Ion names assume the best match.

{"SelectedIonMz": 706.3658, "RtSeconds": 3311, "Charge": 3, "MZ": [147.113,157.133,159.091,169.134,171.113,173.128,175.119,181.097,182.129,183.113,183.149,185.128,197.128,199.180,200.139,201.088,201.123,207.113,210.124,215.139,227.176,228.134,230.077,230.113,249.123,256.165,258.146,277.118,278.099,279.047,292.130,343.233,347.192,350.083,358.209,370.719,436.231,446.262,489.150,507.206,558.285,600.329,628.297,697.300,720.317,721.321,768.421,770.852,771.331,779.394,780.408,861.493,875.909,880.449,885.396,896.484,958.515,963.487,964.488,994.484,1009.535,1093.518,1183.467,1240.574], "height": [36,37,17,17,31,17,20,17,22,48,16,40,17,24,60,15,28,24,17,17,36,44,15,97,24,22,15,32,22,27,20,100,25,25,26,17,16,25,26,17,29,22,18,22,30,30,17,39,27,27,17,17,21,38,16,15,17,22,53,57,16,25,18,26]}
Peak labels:
y_1	147.113
y_3	347.192
y_4	446.262
y_7	779.394
y_8	880.449
y_9	994.484
y_14^2+	780.408
b_2	201.123
b_5	558.285
b_7	768.421
b_8	896.484
y_2-H2O	258.146
b_2-H2O	183.113
a_2	173.128
Peptide matches:
#1 LSKDNPLQNLNTAFDVAEK | 99%
Modifications: none | Formula: C92H149N25O32 | Calculated mass: 2116.0800 Da | Mass error: -2.1 ppm | Intensity explained: 22% | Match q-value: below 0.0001 | Species: Diaphorina citri | Measured neutral mass: 2116.076 Da | Order not shown by the fragments: L1-S2, K3-N5, P6-L7, N9-L10, A13-D15, A17-E18

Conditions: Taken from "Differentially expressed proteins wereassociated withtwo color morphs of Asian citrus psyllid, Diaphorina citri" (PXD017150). Species: Diaphorina citri. The digesting enzyme was trypsin. Recorded on Q Exactive.